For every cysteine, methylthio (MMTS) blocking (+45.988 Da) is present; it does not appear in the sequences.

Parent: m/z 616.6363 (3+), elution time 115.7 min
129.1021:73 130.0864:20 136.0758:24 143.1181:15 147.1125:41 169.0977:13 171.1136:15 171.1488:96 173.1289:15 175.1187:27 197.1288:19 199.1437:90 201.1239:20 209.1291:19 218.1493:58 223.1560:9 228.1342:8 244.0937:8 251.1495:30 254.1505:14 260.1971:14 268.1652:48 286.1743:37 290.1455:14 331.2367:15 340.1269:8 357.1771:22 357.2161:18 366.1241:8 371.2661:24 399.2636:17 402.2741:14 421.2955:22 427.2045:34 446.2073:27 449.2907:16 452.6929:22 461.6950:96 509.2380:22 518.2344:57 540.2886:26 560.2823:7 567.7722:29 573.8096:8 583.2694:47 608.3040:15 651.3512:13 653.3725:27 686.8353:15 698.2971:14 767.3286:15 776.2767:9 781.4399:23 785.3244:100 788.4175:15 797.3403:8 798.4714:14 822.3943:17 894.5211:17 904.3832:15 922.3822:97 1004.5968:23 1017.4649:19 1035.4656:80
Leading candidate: IGTGFSDEM(ox)LQLLHDR 90%
Error: -0.7 ppm
Matched intensity: 11%
Backbone bonds with an ion: 8 of 15
Protein: DNA ligase 1 (CDC9, P04819)
Protein positions: 648-663
Organism: Saccharomyces cerevisiae
Measured neutral mass: 1846.887 Da
Order not fixed by the main ion series: I1-G2, T3-F5, S6-M9, L10-Q11
Fragment ions: 175.1187: y1, 290.1455: y2, 427.2045: y3, 540.2886: y4, 653.3725: y5, 894.5211: y7, 686.8353: y11(2+), 171.1136: b2, 254.1505: b3-18, 143.1181: a2

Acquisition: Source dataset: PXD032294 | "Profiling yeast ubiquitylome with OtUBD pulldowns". Origin (species): Saccharomyces cerevisiae. The peptides result from digestion with trypsin. Acquired on Q Exactive.